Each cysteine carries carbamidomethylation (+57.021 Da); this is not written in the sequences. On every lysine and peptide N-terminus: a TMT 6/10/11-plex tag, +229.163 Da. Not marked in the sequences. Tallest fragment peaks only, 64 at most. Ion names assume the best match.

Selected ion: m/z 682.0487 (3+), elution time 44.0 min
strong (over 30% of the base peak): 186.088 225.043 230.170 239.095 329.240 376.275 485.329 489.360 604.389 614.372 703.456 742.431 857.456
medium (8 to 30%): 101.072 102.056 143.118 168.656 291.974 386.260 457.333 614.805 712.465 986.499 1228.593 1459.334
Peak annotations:
| m/z | ion |
|---|---|
| 376.275 | y1 |
| 489.360 | y2 |
| 604.389 | y3 |
| 703.456 | y4 |
| 329.240 | b1 |
| 386.260 | b2 |
| 485.329 | b3 |
| 614.372 | b4 |
| 742.431 | b5 |
| 857.456 | b6 |
| 986.499 | b7 |
| 1228.593 | b10 |
| 457.333 | a3 |
| 186.088 | internal GQ |
| 101.072 | immonium Q |
| 102.056 | immonium E |
| 230.170 | cleaved tag |
ID: VGVEQDEGQGIVDLK
Confidence: 0.99
Molecular formula: C83[13C]8H152N20[15N]2O30; Precursor mass error: -0.5 ppm; Explained intensity: 85%; Bonds covered: 12 of 14; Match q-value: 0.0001; Protein: Fumarylacetoacetate hydrolase domain-containing protein 2A isoform X1 (fahd2a, A0A8M9QDP1); Position in protein: 47-61; Organism: Danio rerio; Observed mass: 2043.124 Da

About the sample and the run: The sample was prepared from Danio rerio. Sample conditions: material: liver; time: 21 days exposure. Cleaved with trypsin. MS instrument: Q Exactive.